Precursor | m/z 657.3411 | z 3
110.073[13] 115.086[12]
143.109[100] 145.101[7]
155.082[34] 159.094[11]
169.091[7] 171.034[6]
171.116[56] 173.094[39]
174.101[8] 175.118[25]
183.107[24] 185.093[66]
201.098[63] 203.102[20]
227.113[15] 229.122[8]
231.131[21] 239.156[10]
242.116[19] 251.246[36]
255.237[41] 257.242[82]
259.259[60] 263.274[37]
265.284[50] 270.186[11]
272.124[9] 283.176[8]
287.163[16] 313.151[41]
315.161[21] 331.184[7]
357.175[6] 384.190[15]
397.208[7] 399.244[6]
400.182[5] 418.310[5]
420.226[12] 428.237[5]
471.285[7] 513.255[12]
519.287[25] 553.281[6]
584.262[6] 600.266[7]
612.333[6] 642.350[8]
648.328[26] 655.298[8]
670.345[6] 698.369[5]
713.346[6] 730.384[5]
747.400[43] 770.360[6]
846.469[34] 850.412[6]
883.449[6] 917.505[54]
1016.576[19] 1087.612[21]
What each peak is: 175.12 (y(1)), 420.23 (y(4)), 519.29 (y(5)), 648.33 (y(6)), 747.40 (y(7)), 846.47 (y(8)), 917.51 (y(9)), 1016.58 (y(10)), 1087.61 (y(11)), 185.09 (b(2)), 242.12 (b(3)), 313.15 (b(4)), 384.19 (b(5)), 584.26 (b(7)), 655.30 (b(8)), 730.38 (y(7)-NH3), 272.12 (internal AAE)
Suggested sequence: [Acetyl]-AAGAAEAAEVAVAVVEVGSTR (high)
Mods: acetylation on the N-terminus | Calculated monoisotopic mass: 1969.0116 Da | Intensity explained: 31% | Observed mass: 1969.001 Da

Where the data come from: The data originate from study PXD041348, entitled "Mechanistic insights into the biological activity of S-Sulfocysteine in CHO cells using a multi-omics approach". Species sampled: Cricetulus griseus. Proteins were cut into peptides with trypsin. Mass spectrometer used: timsTOF Pro.